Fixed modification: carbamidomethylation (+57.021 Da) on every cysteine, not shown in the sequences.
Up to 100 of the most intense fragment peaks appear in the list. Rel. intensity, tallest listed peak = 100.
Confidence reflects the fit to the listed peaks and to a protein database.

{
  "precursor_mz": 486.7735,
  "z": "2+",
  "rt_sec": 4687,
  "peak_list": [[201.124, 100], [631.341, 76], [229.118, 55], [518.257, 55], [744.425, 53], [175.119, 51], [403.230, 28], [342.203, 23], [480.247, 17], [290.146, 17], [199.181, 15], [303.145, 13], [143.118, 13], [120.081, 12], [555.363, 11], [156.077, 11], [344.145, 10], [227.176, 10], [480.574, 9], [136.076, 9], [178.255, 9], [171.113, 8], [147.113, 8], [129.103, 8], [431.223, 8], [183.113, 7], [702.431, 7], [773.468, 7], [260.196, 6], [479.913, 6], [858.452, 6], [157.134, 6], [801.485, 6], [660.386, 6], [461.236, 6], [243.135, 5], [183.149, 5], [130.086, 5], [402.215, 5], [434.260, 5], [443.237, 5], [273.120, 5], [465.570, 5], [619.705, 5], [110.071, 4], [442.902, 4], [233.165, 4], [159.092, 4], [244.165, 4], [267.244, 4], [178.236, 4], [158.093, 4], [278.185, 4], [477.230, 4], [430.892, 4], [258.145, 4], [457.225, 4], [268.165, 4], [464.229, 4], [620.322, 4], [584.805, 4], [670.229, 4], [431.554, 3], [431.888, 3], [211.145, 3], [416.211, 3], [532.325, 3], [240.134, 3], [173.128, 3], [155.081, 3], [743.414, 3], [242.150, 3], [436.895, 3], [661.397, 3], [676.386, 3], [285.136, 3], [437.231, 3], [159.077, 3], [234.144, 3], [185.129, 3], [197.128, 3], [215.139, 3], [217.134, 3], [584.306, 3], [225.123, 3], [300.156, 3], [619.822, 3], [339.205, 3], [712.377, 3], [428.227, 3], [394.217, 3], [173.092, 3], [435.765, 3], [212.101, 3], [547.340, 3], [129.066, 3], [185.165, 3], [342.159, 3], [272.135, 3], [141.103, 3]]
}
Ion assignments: 175.119 y1 +R, 290.146 y2 +D, 403.230 y3 +I, 518.257 y4 +D, 631.341 y5 +L, 744.425 y6 +L, 229.118 b2 +DL, 342.203 b3 +L, 158.093 y1-NH3, 272.135 y2-H2O, 273.120 y2-NH3, 201.124 a2, 199.181 int(LL-CO), 227.176 int(LL), 344.145 int(DID)
Top candidate: DLLLDIDR
Posterior probability: 99%
Other candidates: -
Mods: none
Formula: C42H73N11O15
Monoisotopic mass: 971.5288 Da
Precursor mass error: +3.8 ppm
Share of listed intensity explained: 55%
Order taken from the database: D1-L2

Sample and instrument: The sample is from Moorella thermoacetica ATCC 39073. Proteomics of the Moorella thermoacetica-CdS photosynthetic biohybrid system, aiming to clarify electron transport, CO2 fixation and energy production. Experimental condition: strain: ATCC 39073. The peptides come from proteins digested with trypsin. The instrument in this experiment was Orbitrap Fusion Lumos; ions were fragmented by HCD.